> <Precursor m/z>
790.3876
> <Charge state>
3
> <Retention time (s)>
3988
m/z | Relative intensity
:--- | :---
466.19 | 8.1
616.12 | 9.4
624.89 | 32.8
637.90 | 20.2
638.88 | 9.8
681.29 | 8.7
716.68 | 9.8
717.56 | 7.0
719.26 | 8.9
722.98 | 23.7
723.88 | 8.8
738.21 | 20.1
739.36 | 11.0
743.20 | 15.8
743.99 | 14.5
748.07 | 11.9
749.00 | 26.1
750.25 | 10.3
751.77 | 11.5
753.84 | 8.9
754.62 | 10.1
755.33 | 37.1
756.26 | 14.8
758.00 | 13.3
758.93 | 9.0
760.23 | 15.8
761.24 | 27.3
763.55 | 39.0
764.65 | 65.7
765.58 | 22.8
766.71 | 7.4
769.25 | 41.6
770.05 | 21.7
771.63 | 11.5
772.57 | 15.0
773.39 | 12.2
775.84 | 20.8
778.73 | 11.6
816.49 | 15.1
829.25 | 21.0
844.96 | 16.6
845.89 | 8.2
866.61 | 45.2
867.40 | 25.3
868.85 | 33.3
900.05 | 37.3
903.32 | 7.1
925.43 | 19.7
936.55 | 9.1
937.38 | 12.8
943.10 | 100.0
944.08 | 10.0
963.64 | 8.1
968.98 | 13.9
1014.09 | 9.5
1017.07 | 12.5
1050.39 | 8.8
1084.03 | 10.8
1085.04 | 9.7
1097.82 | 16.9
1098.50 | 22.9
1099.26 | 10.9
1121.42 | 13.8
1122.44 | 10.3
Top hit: [Carbamidomethyl]-LHFFM[Oxidation]PGFAPLTAQGSQQYR [possible, 55%]; or LH[Carbamidomethyl]FFM[Oxidation]PGFAPLTAQGSQQYR [unlikely, 15%]
Neutral mass: 2368.141 Da
Labelled peaks for the leading candidate:
y3: 466.19
y11^2+: 624.89
y5: 681.29
b12^2+: 716.68
y6: 738.21
y6 isotope: 739.36
b14^2+: 816.49
b15^2+: 844.96
b7: 903.32
y8: 937.38
b8: 1050.39
b19^2+: 1097.82
b9: 1121.42
b9 isotope: 1122.44

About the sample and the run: The digest was prepared with trypsin. Peptides were fragmented with CID. Fragment masses are of low resolution, good to about 0.5 m/z.